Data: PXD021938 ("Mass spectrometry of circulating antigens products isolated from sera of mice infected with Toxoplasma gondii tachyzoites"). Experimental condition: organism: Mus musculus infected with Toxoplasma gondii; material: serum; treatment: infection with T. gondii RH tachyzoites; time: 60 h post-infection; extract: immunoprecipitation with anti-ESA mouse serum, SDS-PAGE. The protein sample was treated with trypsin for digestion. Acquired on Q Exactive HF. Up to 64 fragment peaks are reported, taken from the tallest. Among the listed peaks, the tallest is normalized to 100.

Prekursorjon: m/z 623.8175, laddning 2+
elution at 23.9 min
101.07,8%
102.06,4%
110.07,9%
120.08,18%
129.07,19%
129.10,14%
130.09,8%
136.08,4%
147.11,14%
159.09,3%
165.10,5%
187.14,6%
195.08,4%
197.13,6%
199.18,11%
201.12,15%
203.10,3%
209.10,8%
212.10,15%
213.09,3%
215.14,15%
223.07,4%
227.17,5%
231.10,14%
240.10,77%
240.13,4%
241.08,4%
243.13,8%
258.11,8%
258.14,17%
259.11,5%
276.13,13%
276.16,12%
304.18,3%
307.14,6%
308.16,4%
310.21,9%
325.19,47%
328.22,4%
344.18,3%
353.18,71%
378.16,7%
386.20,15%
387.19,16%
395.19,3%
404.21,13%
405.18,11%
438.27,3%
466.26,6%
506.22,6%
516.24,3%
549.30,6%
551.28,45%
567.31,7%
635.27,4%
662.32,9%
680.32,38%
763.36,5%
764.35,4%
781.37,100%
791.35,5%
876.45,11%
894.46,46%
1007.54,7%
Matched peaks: y1 at 147.11; y3 at 404.21; y4 at 551.28; y5 at 680.32; y6 at 781.37; y7 at 894.46; y8 at 1007.54; b2 at 240.10; b3 at 353.18; b4 at 466.26; b5 at 567.31; y1-H2O at 129.10; y1-NH3 at 130.09; y2-H2O at 258.14; y3-H2O at 386.20; y3-NH3 at 387.19; y5-H2O at 662.32; y6-H2O at 763.36; y6-NH3 at 764.35; y7-H2O at 876.45; b2-NH3 at 223.07; b5-H2O at 549.30; a2 at 212.10; a3 at 325.19; a4 at 438.27; int LT-CO at 187.14; int LT-H2O at 197.13; int IL-CO at 199.18; int TE-CO at 203.10; int TE-H2O at 213.09; int LT at 215.14; int IL at 227.17; int TE at 231.10; int QE at 258.11; int ILT-H2O at 310.21; int ILT at 328.22; int LTE at 344.18; int TEF at 378.16; int EFQ at 405.18; int TEFQ at 506.22; immonium Q at 101.07; immonium E at 102.06; immonium F at 120.08
Hits:
#1 [-17.0265]-QQILTEFQEK, probability 0.99
Elemental formula: C56H87N13O19; Calculated mass: 1245.6241 Da; Mass error: -2.9 ppm; Backbone bonds with an ion: 7 of 9; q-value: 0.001; Residues whose order the peaks leave open: Q1-Q2, Q8-E9